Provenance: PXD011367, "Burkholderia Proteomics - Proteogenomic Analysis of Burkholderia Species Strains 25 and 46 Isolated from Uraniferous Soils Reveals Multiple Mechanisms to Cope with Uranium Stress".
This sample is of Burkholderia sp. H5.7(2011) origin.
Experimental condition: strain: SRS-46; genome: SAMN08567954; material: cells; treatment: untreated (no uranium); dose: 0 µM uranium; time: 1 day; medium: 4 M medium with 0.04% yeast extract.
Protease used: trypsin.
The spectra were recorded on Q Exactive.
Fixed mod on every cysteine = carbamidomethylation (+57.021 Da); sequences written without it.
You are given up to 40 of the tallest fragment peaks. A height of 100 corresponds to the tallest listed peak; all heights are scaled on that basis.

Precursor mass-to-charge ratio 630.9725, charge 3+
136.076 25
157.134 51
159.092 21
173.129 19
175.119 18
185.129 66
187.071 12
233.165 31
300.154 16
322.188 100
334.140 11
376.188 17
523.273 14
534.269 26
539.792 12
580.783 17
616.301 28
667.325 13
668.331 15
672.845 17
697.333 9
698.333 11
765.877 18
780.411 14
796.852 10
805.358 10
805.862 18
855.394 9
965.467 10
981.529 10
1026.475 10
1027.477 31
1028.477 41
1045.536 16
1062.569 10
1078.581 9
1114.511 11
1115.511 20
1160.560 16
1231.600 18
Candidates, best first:
1) LAVWGNHSPTMYPDFR (highly likely, 90%)
Mass error: +3.9 ppm
Explained intensity: 39%
Bonds covered: 6 of 15
Observed mass: 1889.896 Da
Fragment ions:
mz,ion
175.119,y_1 +R
322.188,y_2 +F
534.269,y_4 +PD
697.333,y_5 +Y
1026.475,y_8 +PTM
185.129,b_2 +LA
157.134,a_2
136.076,immonium Y
159.092,immonium W